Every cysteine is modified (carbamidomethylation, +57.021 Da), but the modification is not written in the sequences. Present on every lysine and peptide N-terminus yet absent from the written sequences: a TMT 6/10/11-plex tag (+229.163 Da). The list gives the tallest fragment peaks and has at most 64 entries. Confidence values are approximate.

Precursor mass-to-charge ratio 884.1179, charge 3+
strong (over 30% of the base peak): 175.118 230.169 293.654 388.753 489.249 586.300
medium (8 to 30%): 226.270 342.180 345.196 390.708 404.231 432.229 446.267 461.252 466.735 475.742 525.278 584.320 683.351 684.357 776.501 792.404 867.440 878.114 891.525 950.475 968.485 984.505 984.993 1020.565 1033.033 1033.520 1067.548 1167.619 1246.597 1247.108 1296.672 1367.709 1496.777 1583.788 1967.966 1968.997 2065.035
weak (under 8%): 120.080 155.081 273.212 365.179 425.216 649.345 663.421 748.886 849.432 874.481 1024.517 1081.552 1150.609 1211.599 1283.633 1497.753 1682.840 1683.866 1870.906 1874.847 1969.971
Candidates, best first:
- DSGPPPSTVSEAEFEDIMKR: confident
Modified residues: only the fixed ones
Molecular formula: C109[13C]8H186N26[15N]2O39S
Mass error: -1.6 ppm
Share of listed intensity explained: 73%
Bond coverage: 18 of 19
Source protein: Cleavage and polyadenylation specificity factor subunit 7 (CPSF7, Q8N684)
Residues: 324-343
Precursor neutral mass: 2649.332 Da
Peak annotations: [(175.118, "y1 +R"), (663.421, "y3 +MK"), (776.501, "y4 +I"), (388.753, "y4^2"), (891.525, "y5 +D"), (446.267, "y5^2"), (1020.565, "y6 +E"), (1167.619, "y7 +F"), (584.320, "y7^2"), (1296.672, "y8 +E"), (1367.709, "y9 +A"), (684.357, "y9^2"), (1496.777, "y10 +E"), (748.886, "y10^2"), (1583.788, "y11 +S"), (792.404, "y11^2"), (1682.840, "y12 +V"), (1870.906, "y14 +ST"), (1967.966, "y15 +P"), (984.505, "y15^2"), (2065.035, "y16 +P"), (1033.033, "y16^2"), (1081.552, "y17^2 +P"), (345.196, "b1 +D"), (432.229, "b2 +S"), (489.249, "b3 +G"), (586.300, "b4 +P"), (683.351, "b5 +P"), (867.440, "b7 +PS"), (968.485, "b8 +T"), (1067.548, "b9 +V"), (1283.633, "b11 +SE"), (1874.847, "b16"), (1150.609, "y7-NH3"), (1024.517, "y16-NH3^2"), (849.432, "b7-H2O"), (950.475, "b8-H2O"), (404.231, "a2"), (461.252, "a3"), (878.114, "p-H2O^3"), (155.081, "GP internal"), (120.080, "imm. F"), (230.169, "intact tag")]

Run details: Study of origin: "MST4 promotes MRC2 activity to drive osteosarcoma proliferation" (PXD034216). Source organism: Homo sapiens. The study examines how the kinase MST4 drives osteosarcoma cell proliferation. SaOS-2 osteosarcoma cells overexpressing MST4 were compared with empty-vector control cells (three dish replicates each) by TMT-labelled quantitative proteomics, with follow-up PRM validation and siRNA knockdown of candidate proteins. Digestion enzyme: trypsin. Spectra were recorded on Orbitrap Fusion using HCD fragmentation.